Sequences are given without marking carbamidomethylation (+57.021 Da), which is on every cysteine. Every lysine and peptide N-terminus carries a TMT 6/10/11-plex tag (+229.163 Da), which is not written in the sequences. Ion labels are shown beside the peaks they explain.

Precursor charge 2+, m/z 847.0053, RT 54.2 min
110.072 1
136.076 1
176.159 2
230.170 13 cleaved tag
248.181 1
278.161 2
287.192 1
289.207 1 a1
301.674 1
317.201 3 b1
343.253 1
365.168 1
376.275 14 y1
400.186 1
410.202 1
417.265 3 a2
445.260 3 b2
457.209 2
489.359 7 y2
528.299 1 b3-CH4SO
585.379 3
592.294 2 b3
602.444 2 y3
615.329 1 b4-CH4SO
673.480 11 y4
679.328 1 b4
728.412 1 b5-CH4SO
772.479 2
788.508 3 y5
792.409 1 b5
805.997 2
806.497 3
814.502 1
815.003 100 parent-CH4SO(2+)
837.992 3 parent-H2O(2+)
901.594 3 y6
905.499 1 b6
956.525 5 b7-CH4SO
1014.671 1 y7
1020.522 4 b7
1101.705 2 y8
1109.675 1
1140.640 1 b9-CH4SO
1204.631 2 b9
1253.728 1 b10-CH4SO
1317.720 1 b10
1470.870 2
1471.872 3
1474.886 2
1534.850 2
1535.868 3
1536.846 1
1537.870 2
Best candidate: SQM[+15.9949]SILDALLK
Reliability: firm
Other candidates: nothing close
Chemical formula: C69[13C]8H135N15[15N]2O22S
Calculated monoisotopic mass: 1691.9897 Da
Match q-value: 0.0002
Protein match: ATP-dependent helicase (DQK91_13335, A0A6P1ZEV6)
Species: Oceanidesulfovibrio marinus
Observed mass: 1691.996 Da
Residues whose order the peaks leave open: none

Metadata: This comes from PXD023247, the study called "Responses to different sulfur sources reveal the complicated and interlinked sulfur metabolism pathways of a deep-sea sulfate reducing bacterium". Sample from Oceanidesulfovibrio marinus. The sample: run type: fraction series; strain: CS1; material: cells. The digest was prepared with trypsin. Instrument used: Q Exactive Plus. Fragmentation used: HCD.